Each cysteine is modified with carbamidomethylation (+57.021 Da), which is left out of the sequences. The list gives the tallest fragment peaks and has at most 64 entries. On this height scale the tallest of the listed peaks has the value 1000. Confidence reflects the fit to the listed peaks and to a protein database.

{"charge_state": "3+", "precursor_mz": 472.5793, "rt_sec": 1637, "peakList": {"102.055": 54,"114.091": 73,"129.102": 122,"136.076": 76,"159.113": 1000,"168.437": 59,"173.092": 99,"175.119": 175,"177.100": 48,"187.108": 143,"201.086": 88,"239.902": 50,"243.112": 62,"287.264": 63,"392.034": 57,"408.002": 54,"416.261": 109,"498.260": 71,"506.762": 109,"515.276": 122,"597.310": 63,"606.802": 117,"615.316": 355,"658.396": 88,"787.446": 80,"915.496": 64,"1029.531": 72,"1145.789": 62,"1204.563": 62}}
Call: SVAENQENKLQR
ID confidence: 0.99
Other possibilities: nothing close
Formula: C57H98N20O22
Intensity explained: 72%
Cleavages seen: 7 of 11
Species: Mus musculus
Neutral mass: 1414.716 Da
Order not fixed by the main ion series: S1-V2, A3-E4, N8-K9, L10-Q11
Assigned peaks: 175.119: y1 +R, 416.261: y3 +LQ, 658.396: y5 +NK, 787.446: y6 +E, 915.496: y7 +Q, 515.276: y8^2 +N, 615.316: y10^2 +AE, 187.108: b2 +SV, 506.762: y8-NH3^2, 606.802: y10-NH3^2, 159.113: a2, 173.092: int AE-CO, 201.086: int AE, 102.055: imm. E

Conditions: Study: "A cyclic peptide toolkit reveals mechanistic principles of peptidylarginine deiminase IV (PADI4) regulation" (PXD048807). The sample was prepared from Mus musculus. The sample: strain: E14 mouse embryonic stem cells; material: cell lysate; genotype: stable expression of human PADI4; extract: cyclic peptide pull-down. Protease used: trypsin. Instrument: Q Exactive; fragmentation: HCD.